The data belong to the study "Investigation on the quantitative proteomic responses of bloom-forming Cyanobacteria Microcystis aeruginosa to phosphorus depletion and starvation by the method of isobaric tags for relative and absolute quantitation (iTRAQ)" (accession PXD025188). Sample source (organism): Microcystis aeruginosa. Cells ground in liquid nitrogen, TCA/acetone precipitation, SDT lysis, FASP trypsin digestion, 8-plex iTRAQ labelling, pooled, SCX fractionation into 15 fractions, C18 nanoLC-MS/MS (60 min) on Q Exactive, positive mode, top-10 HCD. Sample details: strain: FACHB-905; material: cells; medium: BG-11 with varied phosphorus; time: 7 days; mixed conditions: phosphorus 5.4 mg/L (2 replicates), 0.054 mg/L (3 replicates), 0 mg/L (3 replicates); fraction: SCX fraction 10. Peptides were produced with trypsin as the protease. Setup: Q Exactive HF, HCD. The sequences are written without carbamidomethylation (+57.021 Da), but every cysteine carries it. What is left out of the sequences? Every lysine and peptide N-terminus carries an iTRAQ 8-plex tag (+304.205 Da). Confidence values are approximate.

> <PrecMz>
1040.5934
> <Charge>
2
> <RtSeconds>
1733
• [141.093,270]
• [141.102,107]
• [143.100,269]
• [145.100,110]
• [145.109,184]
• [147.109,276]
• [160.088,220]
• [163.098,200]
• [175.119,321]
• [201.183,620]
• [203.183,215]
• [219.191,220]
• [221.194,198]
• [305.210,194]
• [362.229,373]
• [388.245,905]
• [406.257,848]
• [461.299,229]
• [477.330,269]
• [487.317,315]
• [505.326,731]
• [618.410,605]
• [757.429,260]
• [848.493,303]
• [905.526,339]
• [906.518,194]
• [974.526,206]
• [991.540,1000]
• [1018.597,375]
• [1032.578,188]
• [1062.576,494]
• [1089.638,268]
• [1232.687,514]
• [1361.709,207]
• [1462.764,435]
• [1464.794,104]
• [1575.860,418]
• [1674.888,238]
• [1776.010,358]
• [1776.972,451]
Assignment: TVLTEGIAPHGGQLINR
P(correct): 0.99
Modified residues: only the fixed ones; Error: -1.0 ppm; Share of listed intensity explained: 58%; Bonds covered: 10 of 16; Protein: Sulfate adenylyltransferase (sat, B0JW81); Species: Microcystis aeruginosa; Measured neutral mass: 2079.172 Da
Explained peaks:
ion	m/z
y1	175.119
intact tag	305.210
b1	406.257
a2	477.330
b2-H2O	487.317
b2	505.326
b3	618.410
y7	757.429
b5	848.493
b6	905.526
y9-NH3	974.526
y9	991.540
b7	1018.597
y10	1062.576
b8	1089.638
y12	1232.687
y13	1361.709
y14	1462.764
y15	1575.860